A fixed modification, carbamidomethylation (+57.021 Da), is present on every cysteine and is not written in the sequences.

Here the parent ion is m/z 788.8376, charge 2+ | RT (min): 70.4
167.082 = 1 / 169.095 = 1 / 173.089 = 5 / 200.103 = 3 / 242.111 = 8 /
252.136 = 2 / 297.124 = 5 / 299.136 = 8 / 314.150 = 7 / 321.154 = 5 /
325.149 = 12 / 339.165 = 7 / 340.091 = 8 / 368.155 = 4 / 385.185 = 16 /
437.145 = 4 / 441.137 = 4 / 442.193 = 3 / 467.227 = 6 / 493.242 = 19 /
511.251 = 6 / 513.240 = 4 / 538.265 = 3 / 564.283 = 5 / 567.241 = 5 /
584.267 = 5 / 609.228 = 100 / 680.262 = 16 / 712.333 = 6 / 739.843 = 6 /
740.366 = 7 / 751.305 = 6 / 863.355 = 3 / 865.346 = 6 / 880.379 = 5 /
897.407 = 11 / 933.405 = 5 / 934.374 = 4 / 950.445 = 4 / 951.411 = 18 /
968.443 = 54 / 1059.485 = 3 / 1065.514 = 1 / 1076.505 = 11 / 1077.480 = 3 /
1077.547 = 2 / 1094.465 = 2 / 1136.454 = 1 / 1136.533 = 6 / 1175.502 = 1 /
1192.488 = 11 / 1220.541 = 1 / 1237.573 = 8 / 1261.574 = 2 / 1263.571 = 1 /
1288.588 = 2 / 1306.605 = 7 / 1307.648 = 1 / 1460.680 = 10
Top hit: AQNAPTENAAPATS[Phospho]PG - confident
PTMs: phosphorylation on S14
Formula: C61H98N19O28P
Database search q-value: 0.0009
Measured neutral mass: 1575.661 Da
Residues whose order the peaks leave open: A1-Q2, P5-E7, P15-G16
Annotated peaks: 173.089 y2 +PG, 340.091 y3 +S[Phospho], 441.137 y4 +T, 609.228 y6 +PA, 680.262 y7 +A, 751.305 y8 +A, 865.346 y9 +N, 1192.488 y12 +PTE, 200.103 b2 +AQ, 314.150 b3 +N, 385.185 b4 +A, 712.333 b7 +PTE, 897.407 b9 +NA, 968.443 b10 +A, 1065.514 b11 +P, 1136.533 b12 +A, 1237.573 b13 +T, 242.111 y3-H3PO4, 511.251 y6-H3PO4, 297.124 b3-NH3, 368.155 b4-NH3, 880.379 b9-NH3, 950.445 b10-H2O, 951.411 b10-NH3, 1220.541 b13-NH3, 1306.605 b14-H3PO4, 739.843 parent-H3PO4++, 169.095 internal AP, 437.145 internal PATS[Phospho], 442.193 internal PTEN, 584.267 internal PTENAA

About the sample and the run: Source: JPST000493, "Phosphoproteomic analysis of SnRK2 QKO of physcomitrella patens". Conditions of this sample: organism: Physcomitrella patens. Protease for the digest: trypsin. Instrument of acquisition: TripleTOF 5600.